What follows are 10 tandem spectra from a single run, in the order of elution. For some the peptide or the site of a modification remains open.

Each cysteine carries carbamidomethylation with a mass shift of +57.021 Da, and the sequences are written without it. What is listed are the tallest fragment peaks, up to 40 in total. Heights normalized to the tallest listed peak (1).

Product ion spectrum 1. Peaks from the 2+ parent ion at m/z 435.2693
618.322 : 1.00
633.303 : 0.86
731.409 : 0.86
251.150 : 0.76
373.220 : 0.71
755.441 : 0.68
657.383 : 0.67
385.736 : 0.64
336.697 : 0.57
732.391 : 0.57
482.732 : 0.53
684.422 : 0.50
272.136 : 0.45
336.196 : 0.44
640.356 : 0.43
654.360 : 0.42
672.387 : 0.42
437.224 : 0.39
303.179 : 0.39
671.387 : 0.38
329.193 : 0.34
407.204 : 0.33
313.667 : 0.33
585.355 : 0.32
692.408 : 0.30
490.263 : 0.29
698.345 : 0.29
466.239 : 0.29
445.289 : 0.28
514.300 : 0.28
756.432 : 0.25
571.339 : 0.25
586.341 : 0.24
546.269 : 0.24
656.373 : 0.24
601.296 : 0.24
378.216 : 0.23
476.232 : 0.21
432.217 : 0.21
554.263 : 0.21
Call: VLATGRPR (more likely than not)
Labelled peaks: 586.341 is y(5), 657.383 is y(6), 329.193 is y(6)++, 385.736 is y(7)++, 640.356 is y(6)-NH3
Further peaks fit a co-eluting peptide: HLQSVER (2+), giving 251.150 is b(2), 466.239 is b(4), 490.263 is y(4), 618.322 is y(5), 731.409 is y(6)

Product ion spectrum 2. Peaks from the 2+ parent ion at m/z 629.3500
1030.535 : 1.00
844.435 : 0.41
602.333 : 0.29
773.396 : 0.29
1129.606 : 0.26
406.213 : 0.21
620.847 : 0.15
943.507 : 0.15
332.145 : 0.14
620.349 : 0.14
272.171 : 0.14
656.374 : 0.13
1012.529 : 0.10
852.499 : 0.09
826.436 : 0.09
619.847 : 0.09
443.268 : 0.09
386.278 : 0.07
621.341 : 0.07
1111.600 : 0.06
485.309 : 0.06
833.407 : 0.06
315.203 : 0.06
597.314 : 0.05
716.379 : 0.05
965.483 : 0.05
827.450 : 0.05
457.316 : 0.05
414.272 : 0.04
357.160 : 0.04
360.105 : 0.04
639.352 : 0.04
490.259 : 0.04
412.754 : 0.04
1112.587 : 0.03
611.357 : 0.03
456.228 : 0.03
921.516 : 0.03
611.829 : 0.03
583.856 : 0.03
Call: KVSVAGNPVCVK (almost certain)
PTMs: only the fixed ones
Calculated monoisotopic mass: 1256.6911 Da
Bond coverage: 10 of 11
Labelled peaks: 406.213 is y(3), 602.333 is y(5), 716.379 is y(6), 773.396 is y(7), 844.435 is y(8), 943.507 is y(9), 1030.535 is y(10), 1129.606 is y(11), 315.203 is b(3), 414.272 is b(4), 485.309 is b(5), 656.374 is b(7), 852.499 is b(9), 1012.529 is b(10), 1111.600 is b(11), 1112.587 is y(11)-NH3, 639.352 is b(7)-NH3, 386.278 is a(4), 457.316 is a(5), 620.349 is p-H2O++, 620.847 is p-NH3++, 357.160 is PVC internal, 456.228 is PVCV internal

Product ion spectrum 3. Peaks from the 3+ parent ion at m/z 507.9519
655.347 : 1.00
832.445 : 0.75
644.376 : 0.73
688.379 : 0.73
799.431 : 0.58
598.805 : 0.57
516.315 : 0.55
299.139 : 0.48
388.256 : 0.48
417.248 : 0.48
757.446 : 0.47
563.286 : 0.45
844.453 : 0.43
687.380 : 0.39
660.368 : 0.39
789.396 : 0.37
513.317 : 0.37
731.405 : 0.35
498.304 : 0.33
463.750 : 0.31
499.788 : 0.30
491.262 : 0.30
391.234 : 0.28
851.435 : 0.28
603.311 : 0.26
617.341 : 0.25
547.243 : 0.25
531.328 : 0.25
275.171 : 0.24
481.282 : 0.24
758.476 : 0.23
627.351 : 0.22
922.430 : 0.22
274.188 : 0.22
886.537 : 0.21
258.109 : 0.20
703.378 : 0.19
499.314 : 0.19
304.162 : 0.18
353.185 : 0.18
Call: VIIASGHGANVDIGAK (almost certain)
PTMs: none
Calculated monoisotopic mass: 1520.8311 Da
Bond coverage: 7 of 15
Labelled peaks: 275.171 is y(3), 388.256 is y(4), 844.453 is y(9), 491.262 is y(10)++, 563.286 is y(12)++, 598.805 is y(13)++, 655.347 is y(14)++, 703.378 is y(15)-NH3++

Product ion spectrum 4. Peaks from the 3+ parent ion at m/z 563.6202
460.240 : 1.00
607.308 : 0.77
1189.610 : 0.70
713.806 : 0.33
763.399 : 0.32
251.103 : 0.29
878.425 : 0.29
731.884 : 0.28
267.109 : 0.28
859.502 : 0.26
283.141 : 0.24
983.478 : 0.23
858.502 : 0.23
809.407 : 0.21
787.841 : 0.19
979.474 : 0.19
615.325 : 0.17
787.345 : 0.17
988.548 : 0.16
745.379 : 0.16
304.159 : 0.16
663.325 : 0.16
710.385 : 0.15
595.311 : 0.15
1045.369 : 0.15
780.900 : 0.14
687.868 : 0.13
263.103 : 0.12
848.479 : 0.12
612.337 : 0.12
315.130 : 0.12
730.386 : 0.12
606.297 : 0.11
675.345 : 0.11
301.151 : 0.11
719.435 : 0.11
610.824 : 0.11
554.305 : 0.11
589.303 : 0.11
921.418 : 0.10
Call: AGADGKPITDGVFPESK (almost certain)
PTMs: none
Calculated monoisotopic mass: 1687.8417 Da
Bond coverage: 11 of 16
Labelled peaks: 460.240 is y(4), 607.308 is y(5), 304.159 is y(5)++, 763.399 is y(7), 878.425 is y(8), 979.474 is y(9), 1189.610 is y(11), 595.311 is y(11)++, 687.868 is y(13)++, 745.379 is y(14)++, 780.900 is y(15)++, 809.407 is y(16)++, 315.130 is b(4), 710.385 is b(8), 983.478 is b(11), 589.303 is y(5)-H2O, 301.151 is DGK internal

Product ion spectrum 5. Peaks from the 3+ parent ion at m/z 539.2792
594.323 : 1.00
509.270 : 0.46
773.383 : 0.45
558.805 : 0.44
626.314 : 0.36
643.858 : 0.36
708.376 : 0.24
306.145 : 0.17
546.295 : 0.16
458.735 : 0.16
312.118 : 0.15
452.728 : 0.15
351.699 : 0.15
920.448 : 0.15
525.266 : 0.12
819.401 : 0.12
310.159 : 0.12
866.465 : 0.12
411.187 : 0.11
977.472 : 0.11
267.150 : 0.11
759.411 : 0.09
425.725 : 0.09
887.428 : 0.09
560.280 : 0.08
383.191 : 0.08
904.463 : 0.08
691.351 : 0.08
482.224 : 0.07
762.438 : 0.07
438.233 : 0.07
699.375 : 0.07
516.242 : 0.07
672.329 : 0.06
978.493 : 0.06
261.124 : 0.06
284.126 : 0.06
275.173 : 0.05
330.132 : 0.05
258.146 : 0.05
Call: EAEVAVISDEELRR (almost certain)
PTMs: none
Calculated monoisotopic mass: 1614.8213 Da
Bond coverage: 7 of 13
Labelled peaks: 351.699 is y(5)++, 452.728 is y(7)++, 509.270 is y(8)++, 558.805 is y(9)++, 594.323 is y(10)++, 643.858 is y(11)++, 708.376 is y(12)++, 330.132 is b(3), 887.428 is y(7)-NH3, 699.375 is y(12)-H2O++, 312.118 is b(3)-H2O, 411.187 is b(4)-H2O, 482.224 is b(5)-H2O

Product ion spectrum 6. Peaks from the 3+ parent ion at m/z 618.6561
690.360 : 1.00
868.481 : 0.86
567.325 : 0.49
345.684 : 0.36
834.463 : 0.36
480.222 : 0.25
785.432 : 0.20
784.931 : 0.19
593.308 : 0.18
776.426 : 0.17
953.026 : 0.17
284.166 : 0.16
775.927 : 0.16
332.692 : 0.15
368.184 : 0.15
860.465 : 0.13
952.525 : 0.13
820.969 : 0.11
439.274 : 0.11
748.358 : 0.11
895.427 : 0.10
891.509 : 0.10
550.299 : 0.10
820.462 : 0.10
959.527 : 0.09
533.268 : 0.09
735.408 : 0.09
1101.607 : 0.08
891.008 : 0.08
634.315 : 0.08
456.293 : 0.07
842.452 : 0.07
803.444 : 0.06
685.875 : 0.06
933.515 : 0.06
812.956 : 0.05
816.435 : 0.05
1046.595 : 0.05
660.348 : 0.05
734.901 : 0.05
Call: FLRQDVTVFNTGDSVR (highly likely)
PTMs: none
Calculated monoisotopic mass: 1852.9432 Da
Bond coverage: 6 of 15
Labelled peaks: 533.268 is y(5), 634.315 is y(6), 748.358 is y(7), 895.427 is y(8), 660.348 is b(5), 860.465 is b(7), 959.527 is b(8), 842.452 is b(7)-H2O
Further peaks fit a co-eluting peptide: KAPAAQPAPGVRPEPTVLPLSSMR (4+), giving 480.222 is y(4), 567.325 is b(6), 593.308 is y(5), 690.360 is y(6), 803.444 is y(7)

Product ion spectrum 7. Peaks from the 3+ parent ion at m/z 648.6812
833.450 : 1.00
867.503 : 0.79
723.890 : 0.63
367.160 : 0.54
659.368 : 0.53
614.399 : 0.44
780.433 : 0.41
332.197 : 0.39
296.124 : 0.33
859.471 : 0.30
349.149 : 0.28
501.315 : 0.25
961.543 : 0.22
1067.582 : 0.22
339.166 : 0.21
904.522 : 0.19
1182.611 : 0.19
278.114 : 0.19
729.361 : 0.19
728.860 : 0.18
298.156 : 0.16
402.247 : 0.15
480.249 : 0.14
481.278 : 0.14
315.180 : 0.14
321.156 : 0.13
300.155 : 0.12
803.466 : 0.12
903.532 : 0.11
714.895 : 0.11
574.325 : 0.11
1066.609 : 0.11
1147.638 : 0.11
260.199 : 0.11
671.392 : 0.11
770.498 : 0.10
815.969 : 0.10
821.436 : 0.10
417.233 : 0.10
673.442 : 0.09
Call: EPSALEGLWKPYQGGALK (highly likely)
PTMs: none
Calculated monoisotopic mass: 1943.0153 Da
Bond coverage: 8 of 17
Labelled peaks: 260.199 is y(2), 833.450 is y(8), 417.233 is y(8)++, 961.543 is y(9), 481.278 is y(9)++, 1147.638 is y(10), 574.325 is y(10)++, 659.368 is y(12)++, 723.890 is y(13)++, 780.433 is y(14)++, 859.471 is y(16)++, 714.895 is y(13)-H2O++, 296.124 is b(3)-H2O, 367.160 is b(4)-H2O, 480.249 is b(5)-H2O, 300.155 is LEG internal, 315.180 is WK internal, 349.149 is YQG internal

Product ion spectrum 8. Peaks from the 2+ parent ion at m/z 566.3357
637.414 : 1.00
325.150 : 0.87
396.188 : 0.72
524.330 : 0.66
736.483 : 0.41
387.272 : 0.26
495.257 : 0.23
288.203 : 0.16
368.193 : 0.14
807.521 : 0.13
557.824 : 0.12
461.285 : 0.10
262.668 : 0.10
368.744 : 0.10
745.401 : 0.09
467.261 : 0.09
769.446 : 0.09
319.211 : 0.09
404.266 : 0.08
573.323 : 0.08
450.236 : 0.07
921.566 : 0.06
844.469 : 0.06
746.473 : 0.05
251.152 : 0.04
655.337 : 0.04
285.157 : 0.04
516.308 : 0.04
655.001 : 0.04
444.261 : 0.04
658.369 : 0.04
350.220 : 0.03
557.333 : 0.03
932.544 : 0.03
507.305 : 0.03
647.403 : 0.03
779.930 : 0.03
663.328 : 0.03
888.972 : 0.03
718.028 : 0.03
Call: [Gln->pyro-Glu]-QVNAVLHVLR (almost certain)
PTMs: cyclisation to pyroglutamate on the N-terminus
Calculated monoisotopic mass: 1130.6560 Da
Bond coverage: 7 of 9
Labelled peaks: 288.203 is y(2), 387.272 is y(3), 524.330 is y(4), 637.414 is y(5), 319.211 is y(5)++, 736.483 is y(6), 368.744 is y(6)++, 807.521 is y(7), 404.266 is y(7)++, 921.566 is y(8), 461.285 is y(8)++, 325.150 is b(3), 396.188 is b(4), 495.257 is b(5), 745.401 is b(7), 844.469 is b(8), 507.305 is y(4)-NH3, 368.193 is a(4), 467.261 is a(5), 557.333 is p-H2O++, 557.824 is p-NH3++, 251.152 is LH internal, 285.157 is VNA internal, 350.220 is VLH internal

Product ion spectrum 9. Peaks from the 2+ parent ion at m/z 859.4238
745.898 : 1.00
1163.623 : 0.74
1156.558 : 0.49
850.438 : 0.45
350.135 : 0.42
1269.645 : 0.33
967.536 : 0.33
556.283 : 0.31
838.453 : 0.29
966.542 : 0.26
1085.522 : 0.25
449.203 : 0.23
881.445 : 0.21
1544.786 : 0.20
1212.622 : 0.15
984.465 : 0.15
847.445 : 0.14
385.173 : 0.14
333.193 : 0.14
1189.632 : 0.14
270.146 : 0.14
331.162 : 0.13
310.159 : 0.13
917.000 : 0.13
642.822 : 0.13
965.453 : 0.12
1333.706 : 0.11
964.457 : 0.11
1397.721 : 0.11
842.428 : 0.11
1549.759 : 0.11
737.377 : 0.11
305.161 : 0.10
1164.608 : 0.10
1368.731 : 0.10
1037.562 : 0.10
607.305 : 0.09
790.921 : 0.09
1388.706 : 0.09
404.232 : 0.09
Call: GYEVIATSTLMEFEK (highly likely)
PTMs: none
Calculated monoisotopic mass: 1716.8280 Da
Bond coverage: 5 of 14
Labelled peaks: 984.465 is y(8), 1085.522 is y(9), 1156.558 is y(10), 1269.645 is y(11), 350.135 is b(3), 449.203 is b(4)

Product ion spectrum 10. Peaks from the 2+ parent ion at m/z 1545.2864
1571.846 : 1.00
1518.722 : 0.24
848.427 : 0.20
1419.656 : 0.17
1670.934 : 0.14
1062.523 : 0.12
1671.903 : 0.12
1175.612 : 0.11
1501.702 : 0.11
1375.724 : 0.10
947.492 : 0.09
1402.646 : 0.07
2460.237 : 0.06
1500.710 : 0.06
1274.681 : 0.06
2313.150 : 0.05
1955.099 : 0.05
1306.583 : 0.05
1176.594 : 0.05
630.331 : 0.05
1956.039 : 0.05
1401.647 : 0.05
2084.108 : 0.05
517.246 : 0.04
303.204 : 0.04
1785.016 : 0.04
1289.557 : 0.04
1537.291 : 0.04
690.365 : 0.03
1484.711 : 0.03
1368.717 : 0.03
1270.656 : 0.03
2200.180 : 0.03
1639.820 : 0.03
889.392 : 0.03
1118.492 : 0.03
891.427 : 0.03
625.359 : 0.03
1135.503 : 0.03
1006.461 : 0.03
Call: IGMTQVFNDEGNLVPVTVIDVGTCQVVGK (almost certain)
PTMs: only the fixed ones
Calculated monoisotopic mass: 3088.5573 Da
Bond coverage: 16 of 28
Labelled peaks: 303.204 is y(3), 690.365 is y(6), 848.427 is y(8), 947.492 is y(9), 1062.523 is y(10), 1175.612 is y(11), 1274.681 is y(12), 1375.724 is y(13), 1571.846 is y(15), 1670.934 is y(16), 1955.099 is y(19), 2084.108 is y(20), 2313.150 is y(22), 2460.237 is y(23), 630.331 is b(6), 891.427 is b(8), 1006.461 is b(9), 1135.503 is b(10), 1306.583 is b(12), 1419.656 is b(13), 1518.722 is b(14), 1118.492 is b(10)-NH3, 1289.557 is b(12)-NH3, 1401.647 is b(13)-H2O, 1402.646 is b(13)-NH3, 1500.710 is b(14)-H2O, 1501.702 is b(14)-NH3, 625.359 is PVTVID internal

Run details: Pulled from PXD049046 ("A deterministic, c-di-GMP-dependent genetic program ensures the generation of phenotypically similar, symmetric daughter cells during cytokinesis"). The sample is from Myxococcus xanthus. The sample: material: cells; treatment: biotin 100 µM and cephalexin 35 µg/ml; time: 4 h; medium: 1% CTT liquid medium; extract: streptavidin enrichment of biotinylated proteins, on-bead tryptic digest. Protease for the digest: trypsin. Instrument: Orbitrap Exploris 480 (fragmentation by HCD).